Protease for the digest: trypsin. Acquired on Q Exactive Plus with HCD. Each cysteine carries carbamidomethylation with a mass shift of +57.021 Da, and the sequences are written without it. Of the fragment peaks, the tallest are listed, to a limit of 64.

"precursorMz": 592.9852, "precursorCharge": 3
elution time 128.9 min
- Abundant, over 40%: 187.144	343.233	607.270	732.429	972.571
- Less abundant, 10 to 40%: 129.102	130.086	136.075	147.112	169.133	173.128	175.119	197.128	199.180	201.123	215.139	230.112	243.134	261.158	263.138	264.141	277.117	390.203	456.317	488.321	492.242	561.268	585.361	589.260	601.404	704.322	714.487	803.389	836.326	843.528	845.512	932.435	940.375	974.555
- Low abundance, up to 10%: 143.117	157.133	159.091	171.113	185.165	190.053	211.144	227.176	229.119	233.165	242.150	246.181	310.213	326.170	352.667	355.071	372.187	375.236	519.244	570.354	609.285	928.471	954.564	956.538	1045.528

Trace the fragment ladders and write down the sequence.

The 3+ precursor at m/z 592.9852 corresponds to a neutral mass of 1775.934 Da.

The y series is read from the C-terminus and starts from water plus a proton (19.018):
y1 147.112: +128.094 = K
y2 246.181: +99.069 = V
y3 343.233: +97.052 = P
y4 456.317: +113.084 = L/I
y5 585.361: +129.044 = E
y6 732.429: +147.068 = F
y7 845.512: +113.083 = L/I
y8 974.555: +129.043 = E
Subtracting the last y ion from MH+: 802.39 = a gap, not read here

The b ions, taken from the N-terminus, build up from a proton (1.007):
b? 492.242: +491.235 = a gap, not read here
b? 607.270: +115.028 = D
b? 704.322: +97.052 = P
b? 803.389: +99.067 = V
b? 932.435: +129.046 = E
b? 1045.528: +113.093 = L/I

Reading, N- to C-terminus: {491.235}DPVELFELPVK (unresolved stretches are given as masses). L = Leu or Ile.

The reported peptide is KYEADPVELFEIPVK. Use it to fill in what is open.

Gap 491.235 -> KYEA (491.238)
Calculated mass 1775.935 Da; observed 1775.934 Da.

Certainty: 99%
Fragment assignments: 129.10 -> y1-H2O; 130.09 -> y1-NH3; 136.08 -> imm Y; 147.11 -> y1; 169.13 -> internal-PV-CO; 197.13 -> internal-PV; 201.12 -> internal-VE-CO; 211.14 -> internal-IP; 215.14 -> internal-EL-CO; 229.12 -> internal-VE; 233.17 -> internal-LF-CO; 243.13 -> internal-EL; 246.18 -> y2; 261.16 -> internal-LF; 277.12 -> internal-FE; 310.21 -> internal-IPV; 326.17 -> internal-PVE; 343.23 -> y3; 352.67 -> b6^2; 390.20 -> internal-ELF; 456.32 -> y4; 492.24 -> b4; 519.24 -> internal-ELFE; 585.36 -> y5; 589.26 -> b5-H2O; 607.27 -> b5; 704.32 -> b6; 732.43 -> y6; 803.39 -> b7; 845.51 -> y7; 932.44 -> b8; 956.54 -> y8-H2O; 974.56 -> y8; 1045.53 -> b9